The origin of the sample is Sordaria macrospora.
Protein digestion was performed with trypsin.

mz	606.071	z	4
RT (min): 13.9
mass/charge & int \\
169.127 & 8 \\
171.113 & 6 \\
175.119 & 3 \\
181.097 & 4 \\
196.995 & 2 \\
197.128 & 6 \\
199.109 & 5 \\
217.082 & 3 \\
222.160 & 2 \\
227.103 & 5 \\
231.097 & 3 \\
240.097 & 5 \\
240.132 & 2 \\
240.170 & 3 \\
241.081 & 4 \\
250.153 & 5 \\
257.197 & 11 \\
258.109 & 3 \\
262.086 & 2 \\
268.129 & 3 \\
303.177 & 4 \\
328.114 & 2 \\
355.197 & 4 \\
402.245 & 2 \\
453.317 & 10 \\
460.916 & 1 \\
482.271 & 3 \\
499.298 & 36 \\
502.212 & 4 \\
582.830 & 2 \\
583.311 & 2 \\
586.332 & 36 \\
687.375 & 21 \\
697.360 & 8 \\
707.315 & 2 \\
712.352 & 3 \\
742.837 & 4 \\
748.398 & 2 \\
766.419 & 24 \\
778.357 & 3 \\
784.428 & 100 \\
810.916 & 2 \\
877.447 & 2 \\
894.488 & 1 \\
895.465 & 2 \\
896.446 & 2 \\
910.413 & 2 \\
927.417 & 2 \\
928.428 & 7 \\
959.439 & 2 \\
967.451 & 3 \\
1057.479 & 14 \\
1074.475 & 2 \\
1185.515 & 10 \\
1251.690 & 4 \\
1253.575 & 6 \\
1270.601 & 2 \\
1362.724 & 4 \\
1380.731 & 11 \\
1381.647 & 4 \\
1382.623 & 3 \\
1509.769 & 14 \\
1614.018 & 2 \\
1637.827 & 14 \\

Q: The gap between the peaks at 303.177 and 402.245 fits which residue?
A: Peak-to-peak difference 99.068; matches valine (V), residue mass 99.068.

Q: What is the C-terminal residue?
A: Arginine, symbol R.

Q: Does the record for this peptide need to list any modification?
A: No reportable modification.

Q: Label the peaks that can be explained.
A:
- internal PT-CO, 171.11
- y1, 175.12
- internal PT-H2O, 181.10
- internal PV, 197.13
- internal PT, 199.11
- internal ES, 217.08
- internal PE, 227.10
- internal EQ-H2O, 240.10
- b2-NH3, 240.17
- y4^2, 250.15
- b2, 257.20
- internal EQ, 258.11
- y2, 303.18
- internal PEK, 355.20
- y3, 402.25
- b4, 453.32
- b12^3, 460.92
- y4-NH3, 482.27
- y4, 499.30
- b10^2, 582.83
- y5, 586.33
- y6, 687.38
- internal PEKVEE, 712.35
- y7-H2O, 766.42
- y7, 784.43
- y8-NH3, 895.47
- b11, 1251.69
- b12-H2O, 1362.72
- b12, 1380.73
- b13, 1509.77
- b14, 1637.83

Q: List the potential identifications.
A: KKPVPEKVEESEEQPTSPVQR
Estimated confidence: confident

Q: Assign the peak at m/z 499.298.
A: Ion y4 is the peak at m/z 499.298: the last 4 residues (PVQR), charge 1+.